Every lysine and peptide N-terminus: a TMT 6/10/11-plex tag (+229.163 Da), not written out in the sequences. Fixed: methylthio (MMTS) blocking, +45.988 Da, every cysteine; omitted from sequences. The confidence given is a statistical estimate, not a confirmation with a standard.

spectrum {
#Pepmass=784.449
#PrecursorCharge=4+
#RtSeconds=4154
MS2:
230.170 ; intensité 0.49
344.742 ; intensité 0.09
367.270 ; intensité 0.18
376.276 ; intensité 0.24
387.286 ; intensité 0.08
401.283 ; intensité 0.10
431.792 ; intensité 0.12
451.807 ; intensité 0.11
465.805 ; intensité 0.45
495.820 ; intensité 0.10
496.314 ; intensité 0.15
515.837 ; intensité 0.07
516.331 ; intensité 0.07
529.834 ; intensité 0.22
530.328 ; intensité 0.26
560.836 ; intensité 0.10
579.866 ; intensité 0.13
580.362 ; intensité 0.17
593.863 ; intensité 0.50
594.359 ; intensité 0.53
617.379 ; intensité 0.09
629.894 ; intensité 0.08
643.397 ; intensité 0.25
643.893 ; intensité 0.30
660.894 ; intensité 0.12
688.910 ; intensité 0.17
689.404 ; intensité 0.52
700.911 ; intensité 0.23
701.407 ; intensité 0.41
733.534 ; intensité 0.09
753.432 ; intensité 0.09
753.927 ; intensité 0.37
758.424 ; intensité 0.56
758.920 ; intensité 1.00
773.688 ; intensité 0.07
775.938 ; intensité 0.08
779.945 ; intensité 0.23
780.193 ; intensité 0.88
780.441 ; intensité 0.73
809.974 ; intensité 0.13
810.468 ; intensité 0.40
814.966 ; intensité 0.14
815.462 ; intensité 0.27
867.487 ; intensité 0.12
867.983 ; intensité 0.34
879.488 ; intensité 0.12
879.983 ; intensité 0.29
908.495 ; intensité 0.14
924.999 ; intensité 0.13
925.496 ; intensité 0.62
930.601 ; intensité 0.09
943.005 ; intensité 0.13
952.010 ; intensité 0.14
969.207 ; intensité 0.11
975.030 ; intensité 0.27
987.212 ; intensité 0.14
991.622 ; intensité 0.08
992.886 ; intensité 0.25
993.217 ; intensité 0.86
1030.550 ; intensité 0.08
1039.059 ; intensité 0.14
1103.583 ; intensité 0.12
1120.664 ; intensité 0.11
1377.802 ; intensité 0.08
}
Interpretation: TKLEQQVDDLEGSLEQ[+0.9840]EKK [99%]
Mods: deamidation on Q16
Chemical formula: C125[13C]16H236N28[15N]4O46
Cleavages seen: 17 of 18
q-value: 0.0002
Peak labels: 376.276 y1+; 733.534 y2+; 367.270 y2++; 431.792 y3++; 991.622 y4+; 496.314 y4++; 1120.664 y5+; 560.836 y5++; 617.379 y6++; 660.894 y7++; 1377.802 y8+; 689.404 y8++; 753.927 y9++; 810.468 y10++; 867.983 y11++; 925.496 y12++; 975.030 y13++; 1039.059 y14++; 344.742 b2++; 401.283 b3++; 930.601 b4+; 465.805 b4++; 529.834 b5++; 593.863 b6++; 643.397 b7++; 700.911 b8++; 758.424 b9++; 814.966 b10++; 879.488 b11++; 1030.550 y14-NH3++; 943.005 b13-NH3++; 779.945 prec-H2O++++; 780.193 prec-NH3++++; 230.170 whole tag; 758.920 b9++ M+1; 780.441 prec-NH3++++ M+1

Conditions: The sample under study is from Mus musculus. enzyme=trypsin. MS/MS acquired on Orbitrap Fusion Lumos.